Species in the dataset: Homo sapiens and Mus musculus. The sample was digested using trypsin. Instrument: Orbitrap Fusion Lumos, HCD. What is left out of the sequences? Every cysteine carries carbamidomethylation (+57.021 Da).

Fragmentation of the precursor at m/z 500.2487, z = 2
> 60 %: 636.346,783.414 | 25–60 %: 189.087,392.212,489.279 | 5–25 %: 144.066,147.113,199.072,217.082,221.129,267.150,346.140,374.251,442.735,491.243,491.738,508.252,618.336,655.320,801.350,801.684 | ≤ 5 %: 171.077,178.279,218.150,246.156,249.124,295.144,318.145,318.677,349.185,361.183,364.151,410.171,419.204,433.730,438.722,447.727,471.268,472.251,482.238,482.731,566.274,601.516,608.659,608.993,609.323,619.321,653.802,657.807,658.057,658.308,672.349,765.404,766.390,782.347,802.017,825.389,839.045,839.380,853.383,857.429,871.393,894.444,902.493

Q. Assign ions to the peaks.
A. 147.11 = y1, 218.15 = y2, 374.25 = y3, 489.28 = y4, 636.35 = y5, 318.68 = y5++, 783.41 = y6, 392.21 = y6++, 442.74 = y7++, 217.08 = b2, 364.15 = b3, 782.35 = b6, 853.38 = b7, 471.27 = y4-H2O, 472.25 = y4-NH3, 618.34 = y5-H2O, 619.32 = y5-NH3, 765.40 = y6-H2O, 766.39 = y6-NH3, 433.73 = y7-H2O++, 199.07 = b2-H2O, 346.14 = b3-H2O, 189.09 = a2, 825.39 = a7, 491.24 = p-H2O++, 491.74 = p-NH3++, 221.13 = internal-TF-CO, 249.12 = internal-TF, 267.15 = internal-FF-CO, 295.14 = internal-FF, 410.17 = internal-FFD, 419.20 = internal-FDR, 566.27 = internal-FFDR

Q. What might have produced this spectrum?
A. {"DTFFDRAK": "99%"}

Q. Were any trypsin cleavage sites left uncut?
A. Missed cleavages: 1; C-terminal to R6.

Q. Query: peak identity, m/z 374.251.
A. The peak at m/z 374.251 belongs to y3, i.e. the last 3 residues (RAK), charge 1+.